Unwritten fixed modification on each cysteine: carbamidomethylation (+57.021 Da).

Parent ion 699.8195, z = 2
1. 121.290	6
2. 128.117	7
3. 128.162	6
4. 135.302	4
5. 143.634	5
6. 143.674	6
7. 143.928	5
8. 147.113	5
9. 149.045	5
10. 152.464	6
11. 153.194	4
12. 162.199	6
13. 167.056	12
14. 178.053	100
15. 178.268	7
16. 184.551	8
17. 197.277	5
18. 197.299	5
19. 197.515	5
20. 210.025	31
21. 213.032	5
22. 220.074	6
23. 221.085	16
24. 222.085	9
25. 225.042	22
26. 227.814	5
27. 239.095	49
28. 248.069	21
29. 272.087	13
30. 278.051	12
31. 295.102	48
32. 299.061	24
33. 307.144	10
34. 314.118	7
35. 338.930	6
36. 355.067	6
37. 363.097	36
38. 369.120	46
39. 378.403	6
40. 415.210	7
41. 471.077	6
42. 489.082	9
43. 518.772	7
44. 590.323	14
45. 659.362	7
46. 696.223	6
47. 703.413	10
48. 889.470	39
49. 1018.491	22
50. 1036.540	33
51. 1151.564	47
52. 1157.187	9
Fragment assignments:
147.113  y1 +K
590.323  y5
703.413  y6 +I
889.470  y8 +GE
1036.540  y9 +F
518.772  y9++
1151.564  y10 +D
248.069  b2 +SC
363.097  b3 +D
696.223  b6 +FGE
220.074  a2
Likeliest peptide: SCDFGEINSNKK (99%)
Molecular formula: C57H91N17O22S | Calculated monoisotopic mass: 1397.6245 Da | Precursor mass error: -0.1 ppm | Bonds covered: 6 of 11 | Protein match: Shugoshin 2A (Sgo2a, Q7TSY8) | Residues: 857-868 | Species: Mus musculus | Residues the ladder does not order: S1-C2, G5-E6, N8-K11

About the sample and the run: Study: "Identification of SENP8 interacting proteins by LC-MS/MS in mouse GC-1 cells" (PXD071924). The origin of the sample is Mus musculus. Sample details: strain: GC-1 spermatogonial cell line; material: cell lysate; extract: anti-Flag immunoprecipitation, in-gel digest. Protease used: trypsin. Instrument: Orbitrap Fusion Lumos. The peak lists were processed by MaxQuant, which moves fragments of known charge to their 1+ m/z.